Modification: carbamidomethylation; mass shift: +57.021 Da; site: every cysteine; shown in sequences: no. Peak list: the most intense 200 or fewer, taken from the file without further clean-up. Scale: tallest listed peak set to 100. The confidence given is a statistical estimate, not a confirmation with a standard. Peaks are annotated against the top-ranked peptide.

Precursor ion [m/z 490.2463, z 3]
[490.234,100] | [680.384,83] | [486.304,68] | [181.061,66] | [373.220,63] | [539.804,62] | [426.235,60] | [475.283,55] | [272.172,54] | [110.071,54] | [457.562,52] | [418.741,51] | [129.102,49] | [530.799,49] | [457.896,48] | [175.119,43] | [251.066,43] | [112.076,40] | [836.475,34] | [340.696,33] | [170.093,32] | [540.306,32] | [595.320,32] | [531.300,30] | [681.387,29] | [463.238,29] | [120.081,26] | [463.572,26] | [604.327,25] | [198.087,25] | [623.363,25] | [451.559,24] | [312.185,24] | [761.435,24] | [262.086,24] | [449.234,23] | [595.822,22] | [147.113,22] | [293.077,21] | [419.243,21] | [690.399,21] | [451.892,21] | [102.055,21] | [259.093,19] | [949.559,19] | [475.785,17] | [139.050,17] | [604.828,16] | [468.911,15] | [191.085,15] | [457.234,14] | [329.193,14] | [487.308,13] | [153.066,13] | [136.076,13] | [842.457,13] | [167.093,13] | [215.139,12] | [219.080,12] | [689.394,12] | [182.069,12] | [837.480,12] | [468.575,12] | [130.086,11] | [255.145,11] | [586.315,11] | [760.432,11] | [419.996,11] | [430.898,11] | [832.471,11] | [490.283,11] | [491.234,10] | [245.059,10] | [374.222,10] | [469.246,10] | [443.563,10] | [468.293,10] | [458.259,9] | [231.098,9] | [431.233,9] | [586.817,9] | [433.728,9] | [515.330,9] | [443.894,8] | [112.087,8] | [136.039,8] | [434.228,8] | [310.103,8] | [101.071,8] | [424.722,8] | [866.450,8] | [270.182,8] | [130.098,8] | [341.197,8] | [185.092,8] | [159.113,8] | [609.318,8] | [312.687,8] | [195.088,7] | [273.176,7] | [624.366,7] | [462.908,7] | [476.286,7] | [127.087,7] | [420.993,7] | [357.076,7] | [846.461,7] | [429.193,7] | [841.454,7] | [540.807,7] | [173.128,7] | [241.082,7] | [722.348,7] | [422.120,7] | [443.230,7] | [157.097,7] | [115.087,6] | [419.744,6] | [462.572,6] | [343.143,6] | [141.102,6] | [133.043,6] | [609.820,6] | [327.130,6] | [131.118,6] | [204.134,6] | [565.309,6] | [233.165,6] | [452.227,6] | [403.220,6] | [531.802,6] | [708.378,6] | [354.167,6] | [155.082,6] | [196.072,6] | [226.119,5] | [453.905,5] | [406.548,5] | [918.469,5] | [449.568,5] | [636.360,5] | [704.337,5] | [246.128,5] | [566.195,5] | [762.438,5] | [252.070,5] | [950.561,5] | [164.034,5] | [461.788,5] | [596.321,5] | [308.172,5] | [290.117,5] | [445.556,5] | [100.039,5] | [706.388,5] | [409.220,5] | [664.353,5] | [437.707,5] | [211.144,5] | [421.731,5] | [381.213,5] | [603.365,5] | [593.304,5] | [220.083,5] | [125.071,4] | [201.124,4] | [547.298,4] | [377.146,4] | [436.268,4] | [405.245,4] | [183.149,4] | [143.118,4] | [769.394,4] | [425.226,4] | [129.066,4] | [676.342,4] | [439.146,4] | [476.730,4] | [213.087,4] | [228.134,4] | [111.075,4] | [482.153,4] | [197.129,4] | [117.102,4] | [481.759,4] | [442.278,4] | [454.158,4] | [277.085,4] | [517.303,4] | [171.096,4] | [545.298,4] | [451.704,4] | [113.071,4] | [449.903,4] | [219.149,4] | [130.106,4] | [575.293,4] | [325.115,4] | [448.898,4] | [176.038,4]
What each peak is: 175.119 = y1, 272.172 = y2, 373.220 = y3, 486.304 = y4, 623.363 = y5, 312.185 = y5++, 680.384 = y6, 340.696 = y6++, 836.475 = y7, 418.741 = y7++, 949.559 = y8, 475.283 = y8++, 539.804 = y9++, 604.327 = y10++, 403.220 = y10+++, 262.086 = b2, 255.145 = y2-NH3, 468.293 = y4-H2O, 530.799 = y9-H2O++, 595.320 = y10-H2O++, 198.087 = b2-CH4SO, 245.059 = b2-NH3, 327.130 = b3-CH4SO, 468.911 = prec-CH4SO+++, 167.093 = int(GH-CO), 195.088 = int(GH), 197.129 = int(LT-H2O), 215.139 = int(LT), 231.098 = int(EE-CO), 241.082 = int(EE-H2O), 259.093 = int(EE), 270.182 = int(LK(fo)), 277.085 = int(M(ox)E), 308.172 = int(GHL), 409.220 = int(GHLT), 102.055 = E immonium, 110.071 = H immonium, 112.087 = R-NH3 immonium, 111.075 = H immonium isotope, 273.176 = y2 isotope, 312.687 = y5++ isotope, 341.197 = y6++ isotope, 374.222 = y3 isotope, 419.243 = y7++ isotope, 419.744 = y7++ 2nd isotope, 469.246 = prec-CH4SO+++ isotope, 475.785 = y8++ isotope, 476.286 = y8++ 2nd isotope, 487.308 = y4 isotope, 531.300 = y9-H2O++ isotope, 531.802 = y9-H2O++ 2nd isotope, 540.306 = y9++ isotope, 540.807 = y9++ 2nd isotope, 595.822 = y10-H2O++ isotope, 596.321 = y10-H2O++ 2nd isotope, 604.828 = y10++ isotope, 624.366 = y5 isotope, 681.387 = y6 isotope, 837.480 = y7 isotope, 950.561 = y8 isotope
Match: NM(ox)EELK(fo)GHLTPR
Confidence: 90%
Chemical formula: C61H101N19O21S; Calculated monoisotopic mass: 1467.7140 Da; Backbone bonds with an ion: 10 of 11; Source protein: Apolipoprotein A-IV (Apoa4, P06728); Residues: 193-204

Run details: Derived from Mus musculus. Experimental condition: material: blood plasma. The protease used was trypsin. Note that fragmentation was by HCD.